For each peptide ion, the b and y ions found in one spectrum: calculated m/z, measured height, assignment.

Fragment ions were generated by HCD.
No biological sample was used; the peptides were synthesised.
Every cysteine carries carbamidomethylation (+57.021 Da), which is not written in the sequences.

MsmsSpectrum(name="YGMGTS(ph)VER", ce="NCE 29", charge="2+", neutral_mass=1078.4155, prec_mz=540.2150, mass_to_charge=[175.119, 221.092, 304.162, 352.133, 364.652, 430.173, 570.228, 728.297, 859.338, 916.359], i=[22, 100, 15, 8, 12, 32, 16, 99, 30, 81], ion=["y1", "b2", "y2", "b3", "y6^2", "y7^2", "y4", "y6", "y7", "y8"])

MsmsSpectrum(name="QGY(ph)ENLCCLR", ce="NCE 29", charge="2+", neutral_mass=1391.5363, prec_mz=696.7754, mass_to_charge=[175.119, 186.087, 288.203, 429.117, 448.234, 558.160, 608.264, 721.348, 785.287, 835.391, 964.434, 1207.464, 1264.485], i=[28, 7, 14, 2, 50, 3, 100, 39, 2, 44, 31, 13, 13], ion=["y1", "b2", "y2", "b3", "y3", "b4", "y4", "y5", "b6", "y6", "y7", "y8", "y9"])

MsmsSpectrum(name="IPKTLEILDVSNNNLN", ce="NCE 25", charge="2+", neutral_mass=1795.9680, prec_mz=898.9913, mass_to_charge=[133.061, 211.144, 246.145, 339.239, 360.188, 440.287, 474.231, 553.371, 588.274, 675.306, 682.413, 719.401, 774.374, 776.422, 795.497, 832.965, 842.449, 908.582, 1002.485, 1023.608, 1115.569, 1122.677, 1209.709, 1323.752, 1551.838], i=[16, 3, 13, 6, 3, 6, 6, 10, 6, 32, 26, 16, 13, 90, 39, 100, 19, 32, 10, 23, 3, 45, 6, 6, 6], ion=["y1", "b2", "y2", "b3", "y3", "b4", "y4", "b5", "y5", "y6", "b6", "b13^2", "y7", "b14^2", "b7", "b15^2", "y15^2", "b8", "y9", "b9", "y10", "b10", "b11", "b12", "b14"])

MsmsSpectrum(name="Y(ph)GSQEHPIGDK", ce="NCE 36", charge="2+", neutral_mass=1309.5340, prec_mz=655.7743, mass_to_charge=[147.113, 262.140, 301.058, 319.161, 333.682, 388.090, 432.245, 462.233, 505.749, 516.149, 529.298, 534.259, 645.192, 666.357, 782.250, 795.400, 879.303, 923.458, 992.387, 1010.490, 1067.512, 1164.436], i=[23, 11, 14, 58, 1, 13, 18, 2, 10, 3, 100, 13, 5, 17, 28, 13, 4, 4, 5, 5, 4, 5], ion=["y1", "y2", "b2", "y3", "y6^2", "b3", "y4", "y8^2", "y9^2", "b4", "y5", "y10^2", "b5", "y6", "b6", "y7", "b7", "y8", "b8", "y9", "y10", "b10"])

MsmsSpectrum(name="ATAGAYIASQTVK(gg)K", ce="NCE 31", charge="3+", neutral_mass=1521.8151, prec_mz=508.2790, mass_to_charge=[147.113, 173.092, 295.187, 301.151, 359.216, 372.188, 389.251, 402.732, 438.251, 488.319, 494.793, 535.251, 576.325, 589.367, 611.843, 640.354, 648.335, 675.872, 717.425, 719.372, 726.396, 804.457, 875.495, 988.579, 1151.642], i=[17, 48, 2, 11, 2, 8, 50, 8, 5, 30, 6, 20, 9, 67, 5, 9, 13, 14, 23, 4, 3, 75, 100, 32, 5], ion=["y1", "b2", "y4^2", "b4", "y5^2", "b5", "y2", "y6^2", "y7^2", "y3", "y8^2", "b6", "y9^2", "y4", "y10^2", "y11^2", "b7", "y12^2", "y5", "b8", "y13^2", "y6", "y7", "y8", "y9"])

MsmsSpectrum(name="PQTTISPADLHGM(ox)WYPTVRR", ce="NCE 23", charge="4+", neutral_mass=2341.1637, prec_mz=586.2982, mass_to_charge=[226.119, 477.915, 572.288, 591.298, 601.298, 638.993, 659.827, 672.676, 706.358, 857.928, 901.444, 911.447, 957.986], i=[100, 80, 80, 40, 80, 20, 40, 20, 100, 60, 80, 20, 40], ion=["b2", "y11^3", "y14^3", "y9^2", "y15^3", "y16^3", "y10^2", "y17^3", "y18^3", "y14^2", "y15^2", "b9", "y16^2"])